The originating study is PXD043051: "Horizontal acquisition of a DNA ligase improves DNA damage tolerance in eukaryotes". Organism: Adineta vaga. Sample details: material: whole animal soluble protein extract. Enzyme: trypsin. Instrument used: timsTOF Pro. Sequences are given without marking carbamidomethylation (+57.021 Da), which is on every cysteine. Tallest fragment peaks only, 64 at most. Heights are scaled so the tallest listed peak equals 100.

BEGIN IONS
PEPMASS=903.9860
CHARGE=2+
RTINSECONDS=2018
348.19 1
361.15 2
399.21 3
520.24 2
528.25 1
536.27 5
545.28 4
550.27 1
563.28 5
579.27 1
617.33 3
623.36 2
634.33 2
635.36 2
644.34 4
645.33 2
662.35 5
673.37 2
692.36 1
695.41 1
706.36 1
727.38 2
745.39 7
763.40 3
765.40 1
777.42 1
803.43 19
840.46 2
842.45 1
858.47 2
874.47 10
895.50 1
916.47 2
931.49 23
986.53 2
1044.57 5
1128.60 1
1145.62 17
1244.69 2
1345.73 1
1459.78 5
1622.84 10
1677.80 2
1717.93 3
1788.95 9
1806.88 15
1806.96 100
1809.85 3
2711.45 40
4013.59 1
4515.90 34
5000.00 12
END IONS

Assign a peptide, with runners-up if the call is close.
AIYNTVTLGAPAVHHSR
How sure: 0.99

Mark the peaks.
b3 (348.19) | y3 (399.21) | y4 (536.27) | b5-H2O (545.28) | b5 (563.28) | y5-H2O (617.33) | b6-H2O (644.34) | b6-NH3 (645.33) | b6 (662.35) | y13++ (673.37) | b7-H2O (745.39) | b7 (763.40) | y7 (803.43) | b8-H2O (858.47) | y8 (874.47) | b9-NH3 (916.47) | y9 (931.49) | b10-H2O (986.53) | y10 (1044.57) | y11-NH3 (1128.60) | y11 (1145.62) | y12 (1244.69) | y13 (1345.73) | y14 (1459.78) | y15 (1622.84) | y16-H2O (1717.93) | p (1806.96)

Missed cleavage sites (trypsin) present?
Count: 0.

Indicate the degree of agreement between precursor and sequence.
The deviation from the calculated m/z of 903.9841 is +2.1 ppm.

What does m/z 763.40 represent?
m/z 763.40 is assigned as b7, that is, the first 7 residues (AIYNTVT), charge 1+.